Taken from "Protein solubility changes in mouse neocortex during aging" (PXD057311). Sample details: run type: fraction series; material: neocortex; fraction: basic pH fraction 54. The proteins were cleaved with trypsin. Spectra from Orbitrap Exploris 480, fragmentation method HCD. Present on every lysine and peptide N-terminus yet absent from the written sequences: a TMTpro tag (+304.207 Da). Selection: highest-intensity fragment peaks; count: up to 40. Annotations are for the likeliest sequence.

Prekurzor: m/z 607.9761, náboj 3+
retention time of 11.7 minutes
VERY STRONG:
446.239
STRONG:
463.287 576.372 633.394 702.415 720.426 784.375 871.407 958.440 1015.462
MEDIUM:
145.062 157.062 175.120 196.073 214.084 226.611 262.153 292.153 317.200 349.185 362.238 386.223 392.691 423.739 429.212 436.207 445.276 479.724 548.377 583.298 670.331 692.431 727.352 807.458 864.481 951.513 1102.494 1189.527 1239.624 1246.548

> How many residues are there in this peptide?
It has 17 residues.

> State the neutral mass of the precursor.
By the relation M = (m/z − 1.00728) × 3, M is 1820.906 Da.

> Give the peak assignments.
446.239 = y(4), 463.287 = b(2), 633.394 = b(4), 784.375 = y(8), 871.407 = y(9), 576.372 = b(3), 720.426 = b(5), 1015.462 = y(11), 958.440 = y(10), 702.415 = b(5)-H2O, 727.352 = y(7), 583.298 = y(5), 175.120 = y(1), 429.212 = y(4)-NH3, 864.481 = b(7), 1102.494 = y(12), 145.062 = int. GS, 436.207 = y(9)^2, 807.458 = b(6), 670.331 = y(6), 548.377 = a(3), 1246.548 = y(14), 392.691 = y(8)^2, 692.431 = a(5), 292.153 = y(5)^2, 349.185 = y(3), 262.153 = y(2), 1189.527 = y(13), 479.724 = y(10)^2, 445.276 = b(2)-H2O, 1239.624 = b(12), 362.238 = b(1), 951.513 = b(8)

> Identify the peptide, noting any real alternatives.
GTLGSSGSSGGSHPSSR
Confidence: 99%

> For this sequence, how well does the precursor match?
The deviation from the calculated m/z of 607.9719 is +7.0 ppm.